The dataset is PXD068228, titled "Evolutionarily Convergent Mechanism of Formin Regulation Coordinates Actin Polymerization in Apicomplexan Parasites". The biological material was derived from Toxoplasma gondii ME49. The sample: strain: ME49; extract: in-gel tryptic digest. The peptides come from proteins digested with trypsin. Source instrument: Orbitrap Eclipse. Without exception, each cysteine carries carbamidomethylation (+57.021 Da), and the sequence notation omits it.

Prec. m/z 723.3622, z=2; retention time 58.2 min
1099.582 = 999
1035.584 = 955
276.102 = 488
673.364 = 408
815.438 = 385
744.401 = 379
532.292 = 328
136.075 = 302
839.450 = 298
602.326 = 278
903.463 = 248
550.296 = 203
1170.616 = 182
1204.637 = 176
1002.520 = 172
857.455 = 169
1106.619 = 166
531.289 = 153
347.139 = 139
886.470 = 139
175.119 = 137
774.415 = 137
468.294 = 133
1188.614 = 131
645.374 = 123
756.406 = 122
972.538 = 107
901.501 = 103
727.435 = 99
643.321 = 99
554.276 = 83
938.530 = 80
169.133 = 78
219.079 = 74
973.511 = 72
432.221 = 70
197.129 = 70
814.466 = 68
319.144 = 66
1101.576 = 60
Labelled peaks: y1 175.119, b3 276.102, a4 319.144, b4 347.139, y4-CH4SO 468.294, y4 532.292, y9²⁺ 550.296, y5 645.374, y6-H2O 756.406, y6 774.415, y7 903.463, y8-CH4SO 938.530, y8 1002.520, y9-CH4SO 1035.584, y9 1099.582, y10-CH4SO 1106.619, y10 1170.616
Rank 1: GAM[Oxidation]APVEELPIM[Oxidation]R
Probability: 0.99
Close rivals: none in contention
Mods: oxidation on M3 and oxidation on M12 | Theoretical neutral mass: 1444.7054 Da | Precursor error: +3.1 ppm | Matched intensity: 55% | Bond coverage: 8 of 12 | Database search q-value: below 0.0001
Probably co-isolated: FVHSTALTYSSSAAAAAVQER [z=3] - y3 432.221, y4 531.289, y5 602.326, b6 643.321, y6 673.364, y7 744.401, y8 815.438, b8 857.455, y9 886.470, y10 973.511